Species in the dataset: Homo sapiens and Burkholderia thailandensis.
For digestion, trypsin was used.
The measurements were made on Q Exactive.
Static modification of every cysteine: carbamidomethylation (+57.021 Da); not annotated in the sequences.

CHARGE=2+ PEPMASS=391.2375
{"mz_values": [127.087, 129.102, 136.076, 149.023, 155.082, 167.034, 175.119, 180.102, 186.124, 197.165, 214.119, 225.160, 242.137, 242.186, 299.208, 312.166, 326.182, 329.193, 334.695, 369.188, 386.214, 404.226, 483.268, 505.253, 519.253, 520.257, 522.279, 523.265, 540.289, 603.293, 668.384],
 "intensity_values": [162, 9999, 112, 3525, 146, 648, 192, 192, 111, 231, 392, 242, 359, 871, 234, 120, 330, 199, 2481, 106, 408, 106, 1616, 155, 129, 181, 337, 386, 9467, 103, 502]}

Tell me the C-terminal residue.
That is arginine (R).

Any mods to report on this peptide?
None to report.

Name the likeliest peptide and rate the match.
IKGPGPGR (confidence 99%)

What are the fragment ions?
- 127.087: int GP-CO
- 155.082: int GP
- 175.119: y1
- 186.124: int KG
- 225.160: b2-NH3
- 242.137: y5²⁺
- 242.186: b2
- 299.208: b3
- 312.166: y3-NH3
- 326.182: y7-NH3²⁺
- 329.193: y3
- 334.695: y7²⁺
- 369.188: y4-NH3
- 386.214: y4
- 483.268: y5
- 523.265: y6-NH3
- 540.289: y6
- 668.384: y7